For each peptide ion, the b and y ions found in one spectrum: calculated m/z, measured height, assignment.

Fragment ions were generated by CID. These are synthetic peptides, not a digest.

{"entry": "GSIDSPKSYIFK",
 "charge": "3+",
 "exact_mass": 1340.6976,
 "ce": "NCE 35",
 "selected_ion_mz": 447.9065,
 "mzs": [145.061,441.758,485.274,542.787,599.329],
 "intensities": [3,30,6,40,100],
 "annotation": ["b2","y7²⁺","y8²⁺","y9²⁺","y10²⁺"]}

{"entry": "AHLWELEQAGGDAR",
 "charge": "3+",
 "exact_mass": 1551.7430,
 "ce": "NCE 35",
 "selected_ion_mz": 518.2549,
 "mzs": [246.156,273.635,337.664,361.183,375.700,402.186,418.204,440.222,458.728,475.226,504.251,508.267,539.769,546.263,568.280,596.791,637.309,654.304,674.322,689.823,750.393,803.364,879.436,1007.495],
 "intensities": [7,4,11,4,2,4,17,22,14,79,42,4,100,24,24,3,5,5,10,2,9,1,11,4],
 "annotation": ["y2","y6²⁺","y7²⁺","y3","b6²⁺","y8²⁺","y4","b7²⁺","y9²⁺","y5","b8²⁺","b4","b9²⁺","y6","b10²⁺","b11²⁺","b5","b12²⁺","y7","b13²⁺","b6","y8","b7","b8"]}

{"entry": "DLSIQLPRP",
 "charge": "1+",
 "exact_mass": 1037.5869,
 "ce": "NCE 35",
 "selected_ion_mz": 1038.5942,
 "mzs": [369.224,482.309,557.293,610.367,670.377,723.451,810.483,923.567],
 "intensities": [2,2,1,1,3,2,3,100],
 "annotation": ["y3","y4","b5","y5","b6","y6","y7","y8"]}

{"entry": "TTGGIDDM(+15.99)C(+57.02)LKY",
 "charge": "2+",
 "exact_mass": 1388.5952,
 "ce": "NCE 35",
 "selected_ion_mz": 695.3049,
 "mzs": [203.103,310.176,317.146,423.260,430.230,537.236,545.257,583.291,594.257,604.768,644.781,660.284,730.326,807.319,845.353,960.380,967.350,1073.464,1080.434,1130.486,1187.507,1208.529],
 "intensities": [3,48,7,9,17,4,12,16,53,86,13,11,18,5,29,100,11,11,95,13,60,11],
 "annotation": ["b2","y2","b4","y3","b5","y8²⁺","b6","y4","y10²⁺","b11²⁺","y11²⁺","b7","y5","b8","y6","y7","b9","y8","b10","y9","y10","b11"]}

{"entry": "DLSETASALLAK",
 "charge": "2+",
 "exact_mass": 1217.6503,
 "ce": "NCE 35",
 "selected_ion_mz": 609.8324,
 "mzs": [218.150,229.118,301.697,316.150,331.234,387.740,444.318,445.193,495.777,515.355,546.241,552.319,602.387,617.278,673.424,704.310,774.472,775.347,888.431,903.515,990.547,1001.515,1072.552],
 "intensities": [12,36,12,16,28,8,28,24,44,32,48,68,52,16,56,16,88,44,24,32,100,20,40],
 "annotation": ["y2","b2","y6²⁺","b3","y3","y8²⁺","y4","b4","y10²⁺","y5","b5","y11²⁺","y6","b6","y7","b7","y8","b8","b9","y9","y10","b10","b11"]}

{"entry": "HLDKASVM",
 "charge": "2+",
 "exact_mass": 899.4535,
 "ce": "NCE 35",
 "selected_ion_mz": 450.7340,
 "mzs": [150.058,249.127,326.674,336.159,366.177,376.208,407.196,565.309,652.341,751.410],
 "intensities": [24,8,1,12,3,51,1,24,17,100],
 "annotation": ["y1","y2","b6²⁺","y3","b3","b7²⁺","y4","b5","b6","b7"]}

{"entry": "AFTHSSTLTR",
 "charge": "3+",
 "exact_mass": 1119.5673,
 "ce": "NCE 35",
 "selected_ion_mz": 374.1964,
 "mzs": [175.119,195.129,219.113,276.167,316.145,366.669,389.251,401.214,423.211,451.738,490.298,525.272,664.362],
 "intensities": [2,2,15,8,3,2,10,2,2,100,4,12,1],
 "annotation": ["y1","y3²⁺","b2","y2","b6²⁺","b7²⁺","y3","y7²⁺","b8²⁺","y8²⁺","y4","y9²⁺","y6"]}

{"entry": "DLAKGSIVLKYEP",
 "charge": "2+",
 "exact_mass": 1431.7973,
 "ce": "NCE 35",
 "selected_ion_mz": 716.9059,
 "mzs": [229.118,245.113,300.155,408.177,428.250,449.274,485.272,503.284,536.271,567.332,572.304,594.853,602.850,649.356,659.374,685.388,748.424,784.456,861.508,897.540,1005.562,1025.635,1133.656,1188.699,1204.694,1317.778],
 "intensities": [3,5,2,1,1,1,3,2,8,3,3,16,5,7,100,7,4,9,2,20,7,11,1,6,1,6],
 "annotation": ["b2","y2","b3","y3","b4","b9²⁺","b5","y9²⁺","y4","y10²⁺","b6","b11²⁺","y11²⁺","y5","b12²⁺","b7","y6","b8","y7","b9","y9","b10","y10","b11","y11","y12"]}

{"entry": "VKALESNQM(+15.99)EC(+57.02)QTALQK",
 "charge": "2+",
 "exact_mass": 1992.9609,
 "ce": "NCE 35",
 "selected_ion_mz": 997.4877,
 "mzs": [388.255,412.292,435.738,459.293,489.240,541.334,560.340,573.777,626.787,653.792,683.808,688.399,717.821,742.409,791.845,803.864,848.429,860.406,870.468,883.906,924.435,947.953,977.472,1017.503,1124.507,1146.546,1252.566,1306.577,1366.609,1434.635,1453.641,1535.683,1582.684,1606.720,1695.768,1719.804,1766.805],
 "intensities": [16,11,5,16,3,24,19,24,11,3,5,14,19,19,3,5,65,22,24,24,41,46,22,19,14,32,11,19,5,24,100,14,22,27,11,46,16],
 "annotation": ["y3","b4","b8²⁺","y4","y8²⁺","b5","y5","b10²⁺","y10²⁺","b11²⁺","y11²⁺","y6","b12²⁺","b7","y13²⁺","b14²⁺","y7","b15²⁺","b8","y15²⁺","b16²⁺","y16²⁺","y8","b9","y9","b10","y10","b11","y11","b12","y12","b13","y13","b14","y14","b15","y15"]}

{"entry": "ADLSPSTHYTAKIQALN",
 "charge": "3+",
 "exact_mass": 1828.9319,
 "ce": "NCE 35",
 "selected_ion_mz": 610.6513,
 "mzs": [187.071,300.155,387.187,484.240,537.249,572.767,579.817,630.341,673.857,686.420,693.357,722.383,757.457,765.899,792.904,809.379,822.441,849.446,858.504,879.955,1144.527],
 "intensities": [2,4,10,2,4,16,4,1,1,1,3,97,15,53,15,2,54,100,48,3,2],
 "annotation": ["b2","b3","b4","b5","b10²⁺","b11²⁺","y10²⁺","y11²⁺","y12²⁺","y6","b13²⁺","y13²⁺","y7","y14²⁺","b15²⁺","b8","y15²⁺","b16²⁺","y8","y16²⁺","b11"]}

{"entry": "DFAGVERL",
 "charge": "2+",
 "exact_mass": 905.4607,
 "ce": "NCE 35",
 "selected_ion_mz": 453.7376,
 "mzs": [263.103,288.203,322.690,334.140,388.190,391.161,396.224,417.246,490.230,516.314,573.336,619.272,644.373,775.373],
 "intensities": [61,8,8,41,17,14,4,61,39,17,83,4,100,9],
 "annotation": ["b2","y2","y6²⁺","b3","b7²⁺","b4","y7²⁺","y3","b5","y4","y5","b6","y6","b7"]}

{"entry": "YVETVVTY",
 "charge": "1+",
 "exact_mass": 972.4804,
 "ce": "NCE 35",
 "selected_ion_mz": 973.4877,
 "mzs": [392.182,493.229,582.313,592.298,691.366,711.356,792.414,810.424],
 "intensities": [13,17,6,85,100,8,81,5],
 "annotation": ["b3","b4","y5","b5","b6","y6","b7","y7"]}